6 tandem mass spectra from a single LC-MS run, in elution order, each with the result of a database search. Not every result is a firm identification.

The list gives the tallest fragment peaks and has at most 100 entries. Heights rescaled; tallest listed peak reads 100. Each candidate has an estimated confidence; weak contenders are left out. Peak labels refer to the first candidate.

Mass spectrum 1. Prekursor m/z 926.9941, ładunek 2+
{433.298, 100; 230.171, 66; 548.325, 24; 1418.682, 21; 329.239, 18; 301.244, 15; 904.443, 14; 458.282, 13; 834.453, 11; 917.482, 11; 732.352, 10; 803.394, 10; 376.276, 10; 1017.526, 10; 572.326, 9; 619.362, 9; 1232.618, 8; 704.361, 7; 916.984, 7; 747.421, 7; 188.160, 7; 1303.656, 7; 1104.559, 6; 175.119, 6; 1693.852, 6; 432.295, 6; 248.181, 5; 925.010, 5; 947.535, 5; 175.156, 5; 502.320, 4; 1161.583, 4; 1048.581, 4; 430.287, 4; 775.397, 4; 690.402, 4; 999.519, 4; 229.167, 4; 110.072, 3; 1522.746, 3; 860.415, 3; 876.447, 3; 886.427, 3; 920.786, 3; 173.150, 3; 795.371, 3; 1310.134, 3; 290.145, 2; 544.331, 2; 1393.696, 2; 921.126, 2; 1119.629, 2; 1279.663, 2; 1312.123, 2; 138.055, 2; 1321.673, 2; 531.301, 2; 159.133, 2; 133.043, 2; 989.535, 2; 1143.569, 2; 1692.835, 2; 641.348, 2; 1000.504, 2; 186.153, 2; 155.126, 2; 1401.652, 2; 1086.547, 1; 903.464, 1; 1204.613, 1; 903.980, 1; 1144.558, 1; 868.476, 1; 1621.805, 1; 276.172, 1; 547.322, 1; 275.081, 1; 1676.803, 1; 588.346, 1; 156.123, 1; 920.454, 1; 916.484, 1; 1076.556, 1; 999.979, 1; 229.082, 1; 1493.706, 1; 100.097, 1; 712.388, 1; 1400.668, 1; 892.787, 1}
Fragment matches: y1 +K[TMT6plex] 376.276 | y2 +G 433.298 | y3 +N[Deamidated] 548.325 | y4 +A 619.362 | y5 +A 690.402 | y6 +G 747.421 | y7 +S 834.453 | y8 +L 947.535 | y9 +T 1048.581 | y10 +A 1119.629 | y11 +C[Carbamidomethyl] 1279.663 | y12 +N 1393.696 | y13 +E 1522.746 | b1 +[TMT6plex]-V 329.239 | b2 +E 458.282 | b3 +N 572.326 | b4 +C[Carbamidomethyl] 732.352 | b5 +A 803.394 | b6 +T 904.443 | b7 +L 1017.526 | b8 +S 1104.559 | b9 +G 1161.583 | b10 +A 1232.618 | b11 +A 1303.656 | b12 +N[Deamidated] 1418.682 | y3-NH3 531.301 | b6-H2O 886.427 | b7-H2O 999.519 | b7-NH3 1000.504 | b8-H2O 1086.547 | b9-H2O 1143.569 | b9-NH3 1144.558 | b12-H2O 1400.668 | b12-NH3 1401.652 | a1 301.244 | a2 430.287 | a3 544.331 | a4 704.361 | a5 775.397 | a6 876.447 | a7 989.535 | prec-H2O++ 916.984 | prec-NH3++ 917.482 | internal NC[Carbamidomethyl] 275.081 | imm. C(cam) 133.043 | intact tag 230.171
Peptide call: [TMT6plex]-VENC[Carbamidomethyl]ATLSGAAN[Deamidated]GK[TMT6plex] with an M+2 precursor, probability 90%

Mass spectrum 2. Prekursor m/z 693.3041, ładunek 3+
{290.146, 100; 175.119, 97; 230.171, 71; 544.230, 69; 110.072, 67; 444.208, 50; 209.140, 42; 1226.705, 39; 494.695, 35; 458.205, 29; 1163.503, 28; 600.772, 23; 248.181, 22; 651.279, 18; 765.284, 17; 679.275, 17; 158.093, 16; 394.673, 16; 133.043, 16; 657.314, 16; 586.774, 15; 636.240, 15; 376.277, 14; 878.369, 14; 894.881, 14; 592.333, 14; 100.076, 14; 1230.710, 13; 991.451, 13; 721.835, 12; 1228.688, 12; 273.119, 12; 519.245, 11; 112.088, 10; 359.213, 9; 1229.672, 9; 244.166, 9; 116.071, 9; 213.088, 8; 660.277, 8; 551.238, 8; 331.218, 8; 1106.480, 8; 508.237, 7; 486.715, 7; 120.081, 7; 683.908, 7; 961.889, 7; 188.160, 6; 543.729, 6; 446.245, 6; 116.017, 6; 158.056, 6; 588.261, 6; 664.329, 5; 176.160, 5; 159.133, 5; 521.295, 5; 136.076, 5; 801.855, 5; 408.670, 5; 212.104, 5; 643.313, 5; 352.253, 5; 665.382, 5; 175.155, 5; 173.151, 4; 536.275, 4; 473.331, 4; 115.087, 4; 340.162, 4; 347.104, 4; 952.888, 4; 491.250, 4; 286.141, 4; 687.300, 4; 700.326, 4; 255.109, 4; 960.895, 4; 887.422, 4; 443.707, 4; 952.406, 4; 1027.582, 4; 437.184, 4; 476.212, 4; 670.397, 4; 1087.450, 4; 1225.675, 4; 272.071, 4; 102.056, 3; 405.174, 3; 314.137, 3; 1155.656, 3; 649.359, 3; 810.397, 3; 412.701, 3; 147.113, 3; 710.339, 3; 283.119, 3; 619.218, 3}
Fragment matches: y1 +R 175.119 | y2 +D 290.146 | y3 +D 405.174 | y4 +A 476.212 | y5 +C[Carbamidomethyl] 636.240 | y6 +E 765.284 | y7 +L 878.369 | y8 +L 991.451 | y9 +D 1106.480 | y11++ +HR 700.326 | b1 +[TMT6plex]-E 359.213 | b2 +C[Carbamidomethyl] 519.245 | b3 +C[Carbamidomethyl] 679.275 | b4++ +H 408.670 | b5++ +R 486.715 | b6 +D 1087.450 | b6++ 544.230 | b7++ +L 600.772 | b8++ +L 657.314 | b9++ +E 721.835 | b10++ +C[Carbamidomethyl] 801.855 | b12++ +AD 894.881 | b13++ +D 952.406 | y1-NH3 158.093 | y2-NH3 273.119 | y4-H2O 458.205 | y5-NH3 619.218 | a1 331.218 | a2 491.250 | a3 651.279 | prec-H2O+++ 687.300 | internal C[Carbamidomethyl]AD 347.104 | imm. E 102.056 | imm. H 110.072 | imm. R-NH3 112.088 | imm. C(cam) 133.043 | intact tag 230.171
Peptide call: [TMT6plex]-EC[Carbamidomethyl]C[Carbamidomethyl]HRDLLEC[Carbamidomethyl]ADDR, probability 75%; else something unlisted, probability 25%

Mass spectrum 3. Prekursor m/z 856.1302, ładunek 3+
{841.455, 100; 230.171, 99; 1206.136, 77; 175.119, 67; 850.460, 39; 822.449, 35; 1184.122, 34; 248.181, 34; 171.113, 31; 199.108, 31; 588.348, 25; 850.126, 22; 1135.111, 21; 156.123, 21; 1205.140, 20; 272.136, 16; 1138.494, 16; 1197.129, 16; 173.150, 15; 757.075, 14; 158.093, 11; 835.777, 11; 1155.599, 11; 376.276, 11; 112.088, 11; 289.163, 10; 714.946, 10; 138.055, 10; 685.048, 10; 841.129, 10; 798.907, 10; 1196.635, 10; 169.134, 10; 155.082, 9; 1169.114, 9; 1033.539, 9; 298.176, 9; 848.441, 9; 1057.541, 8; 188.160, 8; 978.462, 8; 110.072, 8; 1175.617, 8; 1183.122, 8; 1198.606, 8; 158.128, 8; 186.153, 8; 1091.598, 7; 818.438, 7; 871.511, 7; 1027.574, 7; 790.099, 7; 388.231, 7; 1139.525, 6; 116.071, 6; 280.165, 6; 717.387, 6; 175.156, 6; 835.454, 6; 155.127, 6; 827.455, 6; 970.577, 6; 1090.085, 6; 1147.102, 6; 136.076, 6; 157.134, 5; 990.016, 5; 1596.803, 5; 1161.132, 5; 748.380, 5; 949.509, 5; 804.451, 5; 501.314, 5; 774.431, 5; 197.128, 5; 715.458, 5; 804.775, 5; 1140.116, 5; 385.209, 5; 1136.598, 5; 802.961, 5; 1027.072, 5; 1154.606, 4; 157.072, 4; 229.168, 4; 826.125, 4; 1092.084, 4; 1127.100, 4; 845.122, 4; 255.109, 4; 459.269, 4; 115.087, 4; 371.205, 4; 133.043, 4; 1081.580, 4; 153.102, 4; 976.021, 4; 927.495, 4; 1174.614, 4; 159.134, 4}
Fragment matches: y1 +R 175.119 | y2 +N 289.163 | y3 +V 388.231 | y4 +L 501.314 | y5 +S 588.348 | y6 +E 717.387 | y7 +T 818.438 | y8 +C[Carbamidomethyl] 978.462 | y9 +C[Carbamidomethyl] 1138.494 | y10++ +K[TMT6plex] 748.380 | y11 +T 1596.803 | y11++ 798.907 | y12++ +V 848.441 | y13++ +K[TMT6plex] 1027.072 | y14++ +E 1091.598 | y15++ +S 1135.111 | y15+++ 757.075 | y16+++ +V 790.099 | y17+++ +P 822.449 | b2 +TP 199.108 | b3 +V 298.176 | b4 +S 385.209 | b6 +EK[TMT6plex] 871.511 | b7 +V 970.577 | b9++ +TK[TMT6plex] 714.946 | b13++ 990.016 | b14++ +S 1033.539 | b15++ +L 1090.085 | b17++ +VN 1196.635 | y1-NH3 158.093 | y2-NH3 272.136 | y3-NH3 371.205 | b3-H2O 280.165 | a2 171.113 | prec-H2O+++ 850.126 | prec-NH3+++ 850.460 | imm. R-NH3 112.088 | imm. C(cam) 133.043 | intact tag 230.171 | y13++ isotope 1027.574 | b17++ isotope 1197.129
Peptide call: TPVSEK[TMT6plex]VTK[TMT6plex]C[Carbamidomethyl]C[Carbamidomethyl]TESLVNR, probability 99%

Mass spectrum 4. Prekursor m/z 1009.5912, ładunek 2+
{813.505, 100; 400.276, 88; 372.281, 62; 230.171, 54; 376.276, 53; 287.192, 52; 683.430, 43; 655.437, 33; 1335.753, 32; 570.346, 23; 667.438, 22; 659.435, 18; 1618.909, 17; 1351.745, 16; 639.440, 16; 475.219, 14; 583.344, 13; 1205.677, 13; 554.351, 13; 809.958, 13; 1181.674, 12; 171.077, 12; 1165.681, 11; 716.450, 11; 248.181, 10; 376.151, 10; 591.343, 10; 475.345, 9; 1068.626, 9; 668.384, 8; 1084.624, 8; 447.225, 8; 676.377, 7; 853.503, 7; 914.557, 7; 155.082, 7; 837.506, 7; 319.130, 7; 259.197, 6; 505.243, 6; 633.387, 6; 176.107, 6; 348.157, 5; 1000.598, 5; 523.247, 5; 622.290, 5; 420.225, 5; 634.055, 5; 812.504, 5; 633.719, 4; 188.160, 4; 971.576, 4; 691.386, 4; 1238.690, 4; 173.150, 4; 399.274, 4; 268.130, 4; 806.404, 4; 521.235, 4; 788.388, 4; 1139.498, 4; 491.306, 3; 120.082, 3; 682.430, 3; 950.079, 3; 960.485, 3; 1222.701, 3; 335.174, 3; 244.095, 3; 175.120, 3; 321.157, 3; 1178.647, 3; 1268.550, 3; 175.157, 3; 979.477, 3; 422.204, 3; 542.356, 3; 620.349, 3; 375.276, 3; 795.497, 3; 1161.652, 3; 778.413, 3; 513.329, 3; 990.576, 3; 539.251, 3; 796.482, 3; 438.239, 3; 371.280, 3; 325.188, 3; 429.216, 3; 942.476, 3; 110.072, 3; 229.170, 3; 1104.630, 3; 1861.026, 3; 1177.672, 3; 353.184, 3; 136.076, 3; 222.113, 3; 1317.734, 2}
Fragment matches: y1 +K[TMT6plex] 376.276 | y2 +V 475.345 | y4 +PS 659.435 | y5 +G 716.450 | y6 +P 813.505 | y7 +T 914.557 | y8 +G 971.576 | y9 +P 1068.626 | y10 +P 1165.681 | y10++ 583.344 | y11 +G 1222.701 | y12 +P[Oxidation] 1335.753 | y12++ 668.384 | y15 +P[Oxidation]GL 1618.909 | y15++ 809.958 | b1 +[TMT6plex]-G 287.192 | b2 +I 400.276 | b3 +P[Oxidation] 513.329 | b4 +G 570.346 | b5 +L 683.430 | b6 +P[Oxidation] 796.482 | b7 +G 853.503 | b10 +PPG 1104.630 | b11 +T 1205.677 | y6-H2O 795.497 | y12-H2O 1317.734 | a1 259.197 | a2 372.281 | a5 655.437 | internal GP 155.082 | internal P[Oxidation]G 171.077 | internal P[Oxidation]GP 268.130 | internal PPGT 353.184 | internal P[Oxidation]GPPG 422.204 | internal PGPSV 438.239 | intact tag 230.171
Peptide call: [TMT6plex]-GIP[Oxidation]GLP[Oxidation]GPPGTPGPSVK[TMT6plex], probability 40%; else [TMT6plex]-GIP[Oxidation]GLPGPP[Oxidation]GTPGPSVK[TMT6plex], probability 30%; else something unlisted, probability 30%
Positional isomers that this scan does not fully resolve.

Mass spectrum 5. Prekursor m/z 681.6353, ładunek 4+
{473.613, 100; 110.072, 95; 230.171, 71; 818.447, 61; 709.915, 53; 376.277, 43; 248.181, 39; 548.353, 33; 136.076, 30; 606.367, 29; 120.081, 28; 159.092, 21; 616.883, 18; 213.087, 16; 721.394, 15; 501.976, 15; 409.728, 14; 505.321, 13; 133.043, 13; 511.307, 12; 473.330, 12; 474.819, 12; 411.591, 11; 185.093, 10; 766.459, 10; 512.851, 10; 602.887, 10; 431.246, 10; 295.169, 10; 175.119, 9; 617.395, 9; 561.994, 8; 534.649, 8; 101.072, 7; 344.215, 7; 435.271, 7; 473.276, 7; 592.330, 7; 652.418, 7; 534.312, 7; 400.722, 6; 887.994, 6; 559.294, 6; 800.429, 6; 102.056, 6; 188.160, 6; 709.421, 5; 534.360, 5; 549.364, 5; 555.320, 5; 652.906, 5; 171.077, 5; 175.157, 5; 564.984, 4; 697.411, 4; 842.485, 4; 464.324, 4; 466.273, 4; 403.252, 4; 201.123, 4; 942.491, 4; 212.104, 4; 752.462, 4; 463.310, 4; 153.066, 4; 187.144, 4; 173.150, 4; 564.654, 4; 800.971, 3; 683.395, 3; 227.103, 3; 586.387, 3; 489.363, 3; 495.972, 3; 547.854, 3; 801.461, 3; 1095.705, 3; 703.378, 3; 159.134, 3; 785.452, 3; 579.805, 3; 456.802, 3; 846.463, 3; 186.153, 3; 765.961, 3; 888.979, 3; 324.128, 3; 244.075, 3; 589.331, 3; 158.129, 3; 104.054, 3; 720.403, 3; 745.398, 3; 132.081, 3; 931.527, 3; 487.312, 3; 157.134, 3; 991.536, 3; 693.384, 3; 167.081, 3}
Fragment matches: y1 +K[TMT6plex] 376.277 | y2 +E 505.321 | y3 +T 606.367 | y4 +D 721.394 | y5 +P 818.447 | y5++ 409.728 | y6 +L 931.527 | y6++ 466.273 | b4++ 474.819 | b5 +F 1095.705 | b5++ 548.353 | b6++ +H 616.883 | b6+++ 411.591 | b7+++ +A 435.271 | b8++ +D 709.915 | b8+++ 473.613 | b9++ +I 766.459 | b9+++ 511.307 | b10+++ +C[Carbamidomethyl] 564.654 | y2-H2O 487.312 | y4-H2O 703.378 | y5-H2O++ 400.722 | b11-H2O++ 887.994 | internal PD-CO 185.093 | internal PD 213.087 | internal HAD 324.128 | imm. E 102.056 | imm. H 110.072 | imm. F 120.081 | imm. C(cam) 133.043 | intact tag 230.171 | b10+++ isotope 564.984
Peptide call: [TMT6plex]-K[TMT6plex]LFTFHADIC[Carbamidomethyl]TLPDTEK[TMT6plex], probability 99%

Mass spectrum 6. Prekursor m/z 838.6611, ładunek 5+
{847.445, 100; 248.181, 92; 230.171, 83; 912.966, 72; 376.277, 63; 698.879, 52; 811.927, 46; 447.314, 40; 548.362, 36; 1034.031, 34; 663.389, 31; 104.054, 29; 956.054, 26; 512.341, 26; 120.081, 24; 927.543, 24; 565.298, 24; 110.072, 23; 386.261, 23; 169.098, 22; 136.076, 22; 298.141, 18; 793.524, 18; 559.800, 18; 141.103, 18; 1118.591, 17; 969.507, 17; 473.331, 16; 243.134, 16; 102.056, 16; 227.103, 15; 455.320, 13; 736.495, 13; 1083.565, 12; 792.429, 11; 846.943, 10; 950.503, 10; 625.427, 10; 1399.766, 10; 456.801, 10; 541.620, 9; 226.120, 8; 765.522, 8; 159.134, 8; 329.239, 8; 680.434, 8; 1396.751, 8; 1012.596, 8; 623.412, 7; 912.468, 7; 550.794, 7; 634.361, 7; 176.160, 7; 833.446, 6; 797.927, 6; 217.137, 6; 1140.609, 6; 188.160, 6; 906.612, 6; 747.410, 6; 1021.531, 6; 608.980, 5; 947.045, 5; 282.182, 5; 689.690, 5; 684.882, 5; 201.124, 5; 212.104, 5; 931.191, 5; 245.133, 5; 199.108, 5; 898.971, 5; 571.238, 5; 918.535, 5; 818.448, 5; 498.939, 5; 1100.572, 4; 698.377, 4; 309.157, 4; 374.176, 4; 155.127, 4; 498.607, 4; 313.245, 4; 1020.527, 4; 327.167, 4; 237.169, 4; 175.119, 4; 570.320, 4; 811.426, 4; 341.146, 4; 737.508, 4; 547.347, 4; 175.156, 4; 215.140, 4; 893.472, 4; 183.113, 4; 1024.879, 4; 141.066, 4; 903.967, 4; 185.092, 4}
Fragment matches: y1 +K[TMT6plex] 376.277 | y2 +A 447.314 | y3 +T 548.362 | y4 +D 663.389 | y5 +E 792.429 | y6 +T 893.472 | y7 +G 950.503 | y8 +A 1021.531 | y9 +P 1118.591 | y9++ 559.800 | y12 +PAL 1399.766 | y14++ +PK[TMT6plex] 927.543 | y15++ +G 956.054 | y16++ +L 1012.596 | y9-H2O 1100.572 | y9-H2O++ 550.794 | y14-H2O++ 918.535 | y15-H2O++ 947.045 | internal PAG 226.120 | internal PAL 282.182 | internal AEP 298.141 | internal PAGT 327.167 | internal MLE 374.176 | internal GPK[TMT6plex] 512.341 | internal PAGTED 571.238 | internal PK[TMT6plex]PA 623.412 | internal LGPK[TMT6plex] 625.427 | internal PK[TMT6plex]PAL 736.495 | imm. E 102.056 | imm. M 104.054 | imm. H 110.072 | intact tag 230.171
Peptide call: [TMT6plex]-ARVHVSEEGAEPEAMLEVLGPK[TMT6plex]PALPAGTEDTAK[TMT6plex] with an M+2 precursor, probability 90%

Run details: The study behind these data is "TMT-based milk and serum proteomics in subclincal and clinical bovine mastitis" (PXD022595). The analysed material came from Bos taurus. The sample: material: serum. The peptides come from proteins digested with trypsin. Source instrument: Q Exactive.